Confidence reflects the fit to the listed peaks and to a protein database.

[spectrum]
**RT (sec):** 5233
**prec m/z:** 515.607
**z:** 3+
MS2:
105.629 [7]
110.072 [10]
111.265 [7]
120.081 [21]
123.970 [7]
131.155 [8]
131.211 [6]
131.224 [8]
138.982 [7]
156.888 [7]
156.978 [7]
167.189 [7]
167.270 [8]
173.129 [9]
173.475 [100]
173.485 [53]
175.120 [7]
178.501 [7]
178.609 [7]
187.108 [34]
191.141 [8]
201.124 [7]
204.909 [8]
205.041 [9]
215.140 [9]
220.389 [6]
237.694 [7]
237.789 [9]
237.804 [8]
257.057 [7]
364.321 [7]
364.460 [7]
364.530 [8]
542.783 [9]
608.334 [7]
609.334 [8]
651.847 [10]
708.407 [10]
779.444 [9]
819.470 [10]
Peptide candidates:
1) ELSLEGHAVLTGYR (prob. 0.90)
PTMs: none
Formula: C68H109N19O22
Matched intensity: 16%
Bonds covered: 6 of 13
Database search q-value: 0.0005
Protein: Glycosyl transferase, group 1 family protein (DVU_0561, Q72EL7)
Species: Nitratidesulfovibrio vulgaris
Neutral mass: 1543.799 Da
Order not fixed by the main ion series: E1-L2, L4-H7, L10-Y13
Fragment annotation:
| m/z | ion |
|---|---|
| 110.072 | imm(H) |
| 175.120 | y1 |
| 215.140 | a2 |
| 542.783 | y10-H2O++ |
| 608.334 | y11++ |
| 609.334 | y5 |
| 651.847 | y12++ |
| 708.407 | y6 |
| 779.444 | y7 |

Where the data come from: Species sampled: Nitratidesulfovibrio vulgaris str. Hildenborough. Cell pellets freeze-thaw lysed, deoxycholate, DTT/IAA, in-solution trypsin digestion, BSA spike, C18 ziptip desalting; nanoLC C18 120-min gradient, Orbitrap Fusion positive mode, CID MS2 in ion trap, label-free. Conditions of this sample: strain: Hildenborough DSM 644; material: whole cell pellet; treatment: no sulfamethoxazole; dose: 0 µM; medium: hydrogen, acetate, sulfate; time: day 31, late stationary phase; extract: tryptic digest of crude extract. The proteins had been digested by trypsin. Instrument and fragmentation method: Orbitrap Fusion, HCD.